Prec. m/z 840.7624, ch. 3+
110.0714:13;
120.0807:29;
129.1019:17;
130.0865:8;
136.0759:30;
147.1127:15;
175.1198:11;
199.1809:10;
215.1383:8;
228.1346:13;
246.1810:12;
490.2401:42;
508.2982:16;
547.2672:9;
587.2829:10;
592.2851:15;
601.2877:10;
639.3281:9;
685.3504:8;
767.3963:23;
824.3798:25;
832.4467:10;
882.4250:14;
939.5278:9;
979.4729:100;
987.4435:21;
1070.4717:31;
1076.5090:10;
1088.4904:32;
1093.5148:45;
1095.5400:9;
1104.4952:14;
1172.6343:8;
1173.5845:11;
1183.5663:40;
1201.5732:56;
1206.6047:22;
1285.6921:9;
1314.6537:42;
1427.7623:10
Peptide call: DDELTHLYTLILNPDQTYEVK 90%
Modified residues: none
Chemical formula: C113H174N26O39
Monoisotopic mass: 2519.2431 Da
Precursor mass error: +8.8 ppm
Intensity explained: 80%
Bonds covered: 12 of 20
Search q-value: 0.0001
Order not fixed by the main ion series: D1-L7, T17-E19
Matched peaks: 147.1127 (y1) | 246.1810 (y2) | 639.3281 (y5) | 767.3963 (y6) | 882.4250 (y7) | 979.4729 (y8) | 490.2401 (y8++) | 1093.5148 (y9) | 547.2672 (y9++) | 1206.6047 (y10) | 824.3798 (b7) | 987.4435 (b8) | 1088.4904 (b9) | 1201.5732 (b10) | 601.2877 (b10++) | 1314.6537 (b11) | 129.1019 (y1-H2O) | 130.0865 (y1-NH3) | 1070.4717 (b9-H2O) | 1183.5663 (b10-H2O) | 592.2851 (b10-H2O++) | 1173.5845 (a10) | 215.1383 (LT internal) | 228.1346 (LN internal) | 110.0714 (Imm-H) | 136.0759 (Imm-Y)

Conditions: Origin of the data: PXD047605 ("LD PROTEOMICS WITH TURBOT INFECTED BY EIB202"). The biological source of the sample is Scophthalmus maximus. Enzyme: trypsin. MS2 spectra: HCD, acquired on Q Exactive HF.